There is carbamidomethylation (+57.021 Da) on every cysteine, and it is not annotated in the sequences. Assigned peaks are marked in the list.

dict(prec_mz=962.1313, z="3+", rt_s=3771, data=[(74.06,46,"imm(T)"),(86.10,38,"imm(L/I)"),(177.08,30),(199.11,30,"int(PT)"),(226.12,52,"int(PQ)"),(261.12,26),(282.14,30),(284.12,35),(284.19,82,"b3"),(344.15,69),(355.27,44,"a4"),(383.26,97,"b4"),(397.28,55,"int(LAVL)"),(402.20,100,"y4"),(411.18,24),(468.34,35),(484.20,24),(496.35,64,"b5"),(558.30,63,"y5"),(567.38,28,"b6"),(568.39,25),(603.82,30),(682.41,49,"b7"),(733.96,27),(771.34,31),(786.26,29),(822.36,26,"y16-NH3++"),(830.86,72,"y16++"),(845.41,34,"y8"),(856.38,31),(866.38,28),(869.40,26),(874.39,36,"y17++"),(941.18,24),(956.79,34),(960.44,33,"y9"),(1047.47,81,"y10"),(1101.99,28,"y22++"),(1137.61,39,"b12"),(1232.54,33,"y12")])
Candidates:
1. VLAVLADGPEATSPTTENASDGTERPQSA [90%]
Theoretical neutral mass: 2883.3734 Da; Source protein: Alpha/beta hydrolase (HFX_1650, I3R546); Protein positions: 231-259; Order not fixed by the main ion series: V1-A3, G8-T12, P14-E17, N18-A19, G22-E24, P26-A29

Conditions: organism=Haloferax mediterranei ATCC 33500. The sample: strain: R-4 (ATCC 33500); material: membrane fraction (detergent micelles); genotype: wild type; treatment: anaerobic with 50 mM nitrate (denitrifying); time: 6 days anaerobic incubation; medium: 20% salt water with 0.5% yeast extract; extract: Triton X-100 solubilised membrane proteins; method: reversed-phase peptide LC, positive ESI QTOF, Auto MS/MS. Digest: trypsin. The data were collected using CID fragmentation.